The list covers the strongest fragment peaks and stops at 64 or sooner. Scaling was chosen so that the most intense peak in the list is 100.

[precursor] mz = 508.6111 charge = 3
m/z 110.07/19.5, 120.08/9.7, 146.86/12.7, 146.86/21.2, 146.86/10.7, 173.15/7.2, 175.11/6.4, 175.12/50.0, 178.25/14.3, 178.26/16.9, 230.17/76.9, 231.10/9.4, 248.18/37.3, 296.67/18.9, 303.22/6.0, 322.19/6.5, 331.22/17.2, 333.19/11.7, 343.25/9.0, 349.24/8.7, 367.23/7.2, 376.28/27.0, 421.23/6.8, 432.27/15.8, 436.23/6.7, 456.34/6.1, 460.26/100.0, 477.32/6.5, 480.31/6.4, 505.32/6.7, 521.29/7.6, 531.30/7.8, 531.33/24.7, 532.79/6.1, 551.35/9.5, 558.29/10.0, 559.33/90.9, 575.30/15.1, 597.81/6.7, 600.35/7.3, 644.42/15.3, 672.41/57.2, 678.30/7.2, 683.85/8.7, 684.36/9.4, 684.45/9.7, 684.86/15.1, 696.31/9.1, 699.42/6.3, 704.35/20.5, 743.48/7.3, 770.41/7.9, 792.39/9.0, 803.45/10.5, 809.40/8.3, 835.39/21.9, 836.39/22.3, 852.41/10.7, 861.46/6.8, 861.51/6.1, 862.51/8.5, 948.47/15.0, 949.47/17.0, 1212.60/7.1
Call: (tmt)-TEVLMENFRR [0.99]
PTMs: a TMT 6/10/11-plex tag on the N-terminus
Chemical formula: C63[13C]4H111N18[15N]O19S
Monoisotopic mass: 1522.8129 Da
Precursor error: -0.9 ppm
Share of listed intensity explained: 59%
Bonds covered: 7 of 9
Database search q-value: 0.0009
Measured neutral mass: 1522.811 Da
Order not shown by the fragments: N7-R9
Annotation: 120.08 (Imm-F), 175.12 (y1), 230.17 (tag ion), 296.67 (y4^2), 303.22 (a1), 331.22 (b1), 432.27 (a2), 460.26 (b2), 531.33 (a3), 532.79 (y8^2), 559.33 (b3), 575.30 (y4-17), 644.42 (a4), 672.41 (b4), 704.35 (y5-17), 803.45 (b5), 835.39 (y6-17), 836.39 (y6-17+i), 852.41 (y6), 948.47 (y7-17), 949.47 (y7-17+i)

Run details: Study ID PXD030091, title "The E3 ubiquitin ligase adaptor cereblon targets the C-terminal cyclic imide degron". Organisms in this study: Homo sapiens and Bos taurus. Sample details: strain: MM.1S; material: cultured cells; extract: tryptic peptides, high-pH reversed-phase fraction; fraction: 14. Enzyme used for proteolysis: trypsin. Instrument used: Orbitrap Fusion Lumos. Fragmentation used: HCD.